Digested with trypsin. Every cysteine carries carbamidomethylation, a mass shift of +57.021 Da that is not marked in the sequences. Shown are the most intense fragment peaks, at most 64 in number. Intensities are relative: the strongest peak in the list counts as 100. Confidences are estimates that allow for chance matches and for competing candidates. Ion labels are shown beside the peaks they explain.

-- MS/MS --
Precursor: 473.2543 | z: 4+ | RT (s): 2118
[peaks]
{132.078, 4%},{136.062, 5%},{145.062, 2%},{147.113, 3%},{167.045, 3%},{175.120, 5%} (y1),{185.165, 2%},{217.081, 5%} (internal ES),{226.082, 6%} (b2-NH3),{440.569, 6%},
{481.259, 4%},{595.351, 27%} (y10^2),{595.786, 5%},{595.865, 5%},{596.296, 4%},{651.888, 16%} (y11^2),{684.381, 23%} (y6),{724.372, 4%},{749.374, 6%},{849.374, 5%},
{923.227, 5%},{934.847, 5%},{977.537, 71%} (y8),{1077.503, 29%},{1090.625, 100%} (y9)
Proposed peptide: NQESELVIHRPNGQIR
Assignment confidence: 90%
Modifications: none
Chemical formula: C79H132N28O26
Theoretical neutral mass: 1888.9868 Da
Bonds covered: 6 of 15
Observed mass: 1888.988 Da
Order not shown by the fragments: N1-E5, H9-R10, P11-I15